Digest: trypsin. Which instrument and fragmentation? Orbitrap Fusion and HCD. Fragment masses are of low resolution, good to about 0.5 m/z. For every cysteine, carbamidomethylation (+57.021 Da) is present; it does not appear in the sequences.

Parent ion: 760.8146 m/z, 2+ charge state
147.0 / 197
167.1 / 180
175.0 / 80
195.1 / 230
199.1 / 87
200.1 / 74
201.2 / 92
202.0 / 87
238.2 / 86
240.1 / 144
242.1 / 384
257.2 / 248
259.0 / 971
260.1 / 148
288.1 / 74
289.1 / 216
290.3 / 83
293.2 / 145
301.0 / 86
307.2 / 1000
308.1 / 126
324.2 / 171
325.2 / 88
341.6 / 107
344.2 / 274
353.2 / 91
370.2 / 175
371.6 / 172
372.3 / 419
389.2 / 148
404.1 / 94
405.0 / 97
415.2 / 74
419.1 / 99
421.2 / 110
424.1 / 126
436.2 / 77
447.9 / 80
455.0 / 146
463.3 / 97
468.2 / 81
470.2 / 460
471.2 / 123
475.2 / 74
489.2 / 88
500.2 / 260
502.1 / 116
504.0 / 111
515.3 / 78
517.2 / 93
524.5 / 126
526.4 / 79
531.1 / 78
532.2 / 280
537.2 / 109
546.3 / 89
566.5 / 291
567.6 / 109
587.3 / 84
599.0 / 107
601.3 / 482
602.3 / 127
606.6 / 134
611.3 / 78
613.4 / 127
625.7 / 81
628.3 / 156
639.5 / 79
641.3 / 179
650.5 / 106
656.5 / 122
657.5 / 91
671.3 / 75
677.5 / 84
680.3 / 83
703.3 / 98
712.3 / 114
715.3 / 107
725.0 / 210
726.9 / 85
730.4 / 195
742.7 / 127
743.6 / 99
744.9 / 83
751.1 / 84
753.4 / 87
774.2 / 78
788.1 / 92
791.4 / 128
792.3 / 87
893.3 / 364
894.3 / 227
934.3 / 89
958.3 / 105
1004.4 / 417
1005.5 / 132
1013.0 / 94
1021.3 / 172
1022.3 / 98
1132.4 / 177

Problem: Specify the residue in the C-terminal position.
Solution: K, that is, lysine.

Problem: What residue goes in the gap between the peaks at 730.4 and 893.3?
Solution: Subtraction gives 162.9, which matches the residue mass of tyrosine (Y) (163.1).

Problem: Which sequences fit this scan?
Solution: [Gln->pyro-Glu]-QM[Oxidation]IQQYEMYCK
Probability correct: 0.99
Close rivals: nothing close

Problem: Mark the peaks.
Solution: 147.0: y1; 307.2: y2; 470.2: y3; 601.3: y4; 730.4: y5; 893.3: y6; 1021.3: y7; 259.0: b2; 372.3: b3; 500.2: b4; 628.3: b5; 791.4: b6; 289.1: y2-H2O; 1004.4: y7-NH3; 242.1: b2-NH3; 611.3: b5-NH3; 774.2: b6-NH3; 344.2: a3; 471.2: y3 M+1; 602.3: y4 M+1; 894.3: y6 M+1; 1005.5: y7-NH3 M+1; 1022.3: y7 M+1

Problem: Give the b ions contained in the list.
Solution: b2, b3, b4, b5 and b6.

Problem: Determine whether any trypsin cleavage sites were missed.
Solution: Missed sites: 0.